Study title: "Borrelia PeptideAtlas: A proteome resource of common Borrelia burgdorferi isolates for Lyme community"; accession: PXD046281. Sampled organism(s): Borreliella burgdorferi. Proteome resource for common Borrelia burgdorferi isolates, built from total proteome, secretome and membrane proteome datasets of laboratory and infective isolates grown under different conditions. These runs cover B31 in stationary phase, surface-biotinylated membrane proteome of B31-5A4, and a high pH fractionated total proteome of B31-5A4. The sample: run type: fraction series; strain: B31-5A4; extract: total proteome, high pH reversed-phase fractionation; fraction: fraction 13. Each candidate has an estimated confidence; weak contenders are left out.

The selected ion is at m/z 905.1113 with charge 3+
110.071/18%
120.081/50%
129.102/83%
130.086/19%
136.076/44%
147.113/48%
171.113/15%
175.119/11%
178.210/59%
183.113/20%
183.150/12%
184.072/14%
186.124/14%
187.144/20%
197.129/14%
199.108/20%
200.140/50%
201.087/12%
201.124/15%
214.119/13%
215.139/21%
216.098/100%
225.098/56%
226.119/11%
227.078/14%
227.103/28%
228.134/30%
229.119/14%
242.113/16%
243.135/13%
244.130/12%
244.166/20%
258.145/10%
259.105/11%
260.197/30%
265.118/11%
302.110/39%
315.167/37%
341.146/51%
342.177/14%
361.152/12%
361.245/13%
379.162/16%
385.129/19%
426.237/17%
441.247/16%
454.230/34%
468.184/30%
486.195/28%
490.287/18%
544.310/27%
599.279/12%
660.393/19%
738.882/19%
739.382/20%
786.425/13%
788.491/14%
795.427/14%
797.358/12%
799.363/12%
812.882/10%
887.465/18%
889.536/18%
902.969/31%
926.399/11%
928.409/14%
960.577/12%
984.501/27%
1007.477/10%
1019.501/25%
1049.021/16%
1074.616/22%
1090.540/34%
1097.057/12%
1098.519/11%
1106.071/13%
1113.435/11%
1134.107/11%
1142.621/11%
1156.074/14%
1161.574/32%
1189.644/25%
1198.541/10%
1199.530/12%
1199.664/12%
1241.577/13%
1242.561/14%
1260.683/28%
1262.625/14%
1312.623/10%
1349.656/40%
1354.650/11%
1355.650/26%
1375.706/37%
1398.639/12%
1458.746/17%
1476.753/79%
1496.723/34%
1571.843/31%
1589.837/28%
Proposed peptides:
#1 [Acetyl]-SN[Deamidated]GTTLEYSQITDADNATKAVETLK (secure, 99%)
PTMs: acetylation on the N-terminus and deamidation on N2 | Elemental formula: C114H185N29O47 | Monoisotopic mass: 2712.2978 Da | Intensity explained: 34% | Backbone bonds with an ion: 17 of 24 | Neutral mass: 2712.312 Da
Fragment matches:
mz,ion
147.11,y1
260.20,y2
361.25,y3
490.29,y4
660.39,y6
788.49,y7
889.54,y8
960.58,y9
1074.62,y10
1189.64,y11
1260.68,y12
1375.71,y13
1476.75,y14
738.88,y14^2
1589.84,y15
795.43,y15^2
902.97,y17^2
984.50,y18^2
1049.02,y19^2
129.10,y1-H2O
130.09,y1-NH3
1458.75,y14-H2O
1571.84,y15-H2O
786.43,y15-H2O^2
1097.06,y20-NH3^2
361.15,int YSQ-H2O
379.16,int YSQ
136.08,imm(Y)
739.38,y14^2 13C